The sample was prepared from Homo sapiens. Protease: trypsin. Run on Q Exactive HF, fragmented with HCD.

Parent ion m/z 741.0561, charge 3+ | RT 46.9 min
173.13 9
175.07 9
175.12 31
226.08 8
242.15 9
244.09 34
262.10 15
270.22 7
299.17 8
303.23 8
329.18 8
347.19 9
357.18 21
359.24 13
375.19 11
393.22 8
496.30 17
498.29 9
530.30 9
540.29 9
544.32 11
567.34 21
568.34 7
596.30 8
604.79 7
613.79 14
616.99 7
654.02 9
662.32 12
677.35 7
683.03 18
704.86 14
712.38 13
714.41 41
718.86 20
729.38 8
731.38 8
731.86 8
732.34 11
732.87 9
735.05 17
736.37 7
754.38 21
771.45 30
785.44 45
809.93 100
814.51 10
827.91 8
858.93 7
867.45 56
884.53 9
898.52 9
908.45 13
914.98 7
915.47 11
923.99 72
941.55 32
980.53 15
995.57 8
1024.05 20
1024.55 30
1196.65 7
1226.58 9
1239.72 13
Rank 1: SSSILDHREGSGPIAFAHK[+56.0262]R
Probability correct: 90%
Modifications: propionylation on K19 | Elemental formula: C96H153N31O30 | Intensity explained: 72% | Cleavages seen: 14 of 19 | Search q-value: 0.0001 | Source protein: Dual specificity protein phosphatase 12 (DUSP12, Q9UNI6) | Position in protein: 231-250 | Neutral mass: 2220.146 Da
Assigned peaks: b2 = 175.07, y1 = 175.12, b3-H2O = 244.09, b3 = 262.10, a4 = 347.19, b4-H2O = 357.18, y2 = 359.24, b4 = 375.19, y6^2 = 393.22, y3 = 496.30, y8^2 = 498.29, int. FAHK[+56.0262] = 540.29, y4 = 567.34, b12-H2O^2 = 604.79, b12^2 = 613.79, y17^3 = 654.02, b13^2 = 662.32, y18^3 = 683.03, y5 = 714.41, b14^2 = 718.86, precursor-H2O^3 = 735.05, b15^2 = 754.38, y6 = 785.44, y14^2 = 809.93, b16^2 = 827.91, y15-NH3^2 = 858.93, y15^2 = 867.45, y7 = 898.52, y16-H2O^2 = 914.98, y16-NH3^2 = 915.47, y16^2 = 923.99, y17^2 = 980.53, y18^2 = 1024.05, y18^2 isotope = 1024.55, y11 = 1196.65, b12 = 1226.58